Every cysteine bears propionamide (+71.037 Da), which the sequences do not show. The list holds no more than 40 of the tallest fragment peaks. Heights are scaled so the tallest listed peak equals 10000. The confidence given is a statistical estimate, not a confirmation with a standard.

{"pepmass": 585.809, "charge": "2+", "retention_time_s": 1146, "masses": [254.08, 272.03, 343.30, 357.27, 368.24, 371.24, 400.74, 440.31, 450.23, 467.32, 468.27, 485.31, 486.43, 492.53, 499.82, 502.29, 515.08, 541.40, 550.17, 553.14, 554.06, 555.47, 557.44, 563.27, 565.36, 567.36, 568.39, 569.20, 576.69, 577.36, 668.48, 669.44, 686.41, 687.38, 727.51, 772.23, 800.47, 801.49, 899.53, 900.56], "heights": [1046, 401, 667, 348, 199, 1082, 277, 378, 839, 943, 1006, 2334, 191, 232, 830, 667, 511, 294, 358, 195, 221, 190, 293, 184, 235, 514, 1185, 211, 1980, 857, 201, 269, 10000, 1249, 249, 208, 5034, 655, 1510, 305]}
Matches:
1) ATVVNPSPTER	near certain
Modified residues: none
Cleavages seen: 5 of 10
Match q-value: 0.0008
Precursor neutral mass: 1169.603 Da
Fragment annotation: 502.29 y4, 686.41 y6 +PS, 800.47 y7 +N, 400.74 y7++, 899.53 y8 +V, 450.23 y8++, 499.82 y9++ +V, 371.24 b4, 485.31 b5 +N, 668.48 y6-H2O, 254.08 b3-H2O, 467.32 b5-H2O, 468.27 b5-NH3, 565.36 b6-NH3, 343.30 a4, 576.69 precursor-H2O++, 486.43 b5 iso1, 687.38 y6 iso1, 801.49 y7 iso1, 900.56 y8 iso1

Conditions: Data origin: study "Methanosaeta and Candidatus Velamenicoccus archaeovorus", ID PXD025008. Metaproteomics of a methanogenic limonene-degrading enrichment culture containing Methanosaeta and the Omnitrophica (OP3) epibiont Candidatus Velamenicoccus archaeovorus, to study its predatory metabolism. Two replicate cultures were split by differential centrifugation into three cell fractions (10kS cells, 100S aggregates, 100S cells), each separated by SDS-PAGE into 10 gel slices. Sample conditions: run type: fraction series; organism: Methanosaeta and Candidatus Velamenicoccus archaeovorus (enrichment culture); material: cells; medium: methanogenic medium with limonene as carbon source; extract: 10 000 S pellet (10kS cells); fraction: gel slice 10. The enzyme used for digestion was trypsin. Precursors were fragmented using CID; instrument: LTQ Orbitrap Velos. Low-resolution MS/MS; allow 0.5 m/z on fragment masses.